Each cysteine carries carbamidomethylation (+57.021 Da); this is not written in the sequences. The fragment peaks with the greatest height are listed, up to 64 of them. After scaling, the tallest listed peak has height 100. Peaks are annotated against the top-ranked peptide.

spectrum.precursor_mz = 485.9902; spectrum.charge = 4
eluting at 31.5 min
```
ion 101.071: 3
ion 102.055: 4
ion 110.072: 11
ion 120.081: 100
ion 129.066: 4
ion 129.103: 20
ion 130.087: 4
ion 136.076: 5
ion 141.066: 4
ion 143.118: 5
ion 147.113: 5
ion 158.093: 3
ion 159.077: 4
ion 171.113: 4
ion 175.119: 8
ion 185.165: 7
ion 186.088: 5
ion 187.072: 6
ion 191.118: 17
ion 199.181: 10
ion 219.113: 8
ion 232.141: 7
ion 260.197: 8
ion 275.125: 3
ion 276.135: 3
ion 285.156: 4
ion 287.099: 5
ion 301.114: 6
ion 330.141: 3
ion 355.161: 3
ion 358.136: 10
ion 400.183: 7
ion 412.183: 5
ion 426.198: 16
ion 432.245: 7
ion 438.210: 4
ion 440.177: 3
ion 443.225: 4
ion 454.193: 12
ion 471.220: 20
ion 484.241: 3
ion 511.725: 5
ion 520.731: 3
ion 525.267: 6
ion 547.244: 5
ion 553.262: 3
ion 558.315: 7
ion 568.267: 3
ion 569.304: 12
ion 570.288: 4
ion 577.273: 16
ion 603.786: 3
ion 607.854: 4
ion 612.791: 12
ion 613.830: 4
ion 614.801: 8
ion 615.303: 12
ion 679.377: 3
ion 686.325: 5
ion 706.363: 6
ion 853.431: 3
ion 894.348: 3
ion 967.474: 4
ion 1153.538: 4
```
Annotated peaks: 260.20 (y2) | 432.25 (y4) | 569.30 (y5) | 285.16 (y5++) | 706.36 (y6) | 853.43 (y7) | 967.47 (y8) | 484.24 (y8++) | 1153.54 (y10) | 577.27 (y10++) | 612.79 (y11++) | 686.33 (y12++) | 171.11 (b2) | 400.18 (b4) | 471.22 (b5) | 570.29 (b6) | 568.27 (y10-H2O++) | 603.79 (y11-H2O++) | 454.19 (b5-NH3) | 553.26 (b6-NH3) | 143.12 (a2) | 443.23 (a5) | 101.07 (internal-AG-CO) | 129.07 (internal-AG) | 158.09 (internal-NA-CO) | 159.08 (internal-GE-CO) | 186.09 (internal-NA) | 187.07 (internal-GE) | 191.12 (internal-FA-CO) | 219.11 (internal-FA) | 275.13 (internal-HH) | 276.14 (internal-FAG) | 287.10 (internal-GDN) | 301.11 (internal-DNA) | 358.14 (internal-GDNA) | 438.21 (internal-HGDK) | 102.06 (immonium E) | 110.07 (immonium H) | 120.08 (immonium F)
Interpretation: LGDNAVFAGENFHHGDKL [0.99]
Molecular formula: C86H125N25O27 | Theoretical neutral mass: 1939.9177 Da | Precursor error: +7.2 ppm | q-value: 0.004 | Source protein: Enolase 1 (ENO1, P00924) | Protein positions: 420-437 | Protein's organism: Saccharomyces cerevisiae | Observed mass: 1939.932 Da | Cleavage: one end was not made by the enzyme

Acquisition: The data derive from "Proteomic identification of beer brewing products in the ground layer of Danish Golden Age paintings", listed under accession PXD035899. Canvas samples extracted in GuHCl/TCEP/CAA/Tris at 80°C, LysC then trypsin digestion, C18 stage-tip cleanup; nanoLC C18 77 min gradient, DDA on Q Exactive HF (pilot top12, main top10) or Q Exactive HF-X. The sample: material: painting ground layer (canvas). Proteins were subjected to digestion with trypsin. Fragment spectra were generated by HCD and measured on Q Exactive HF.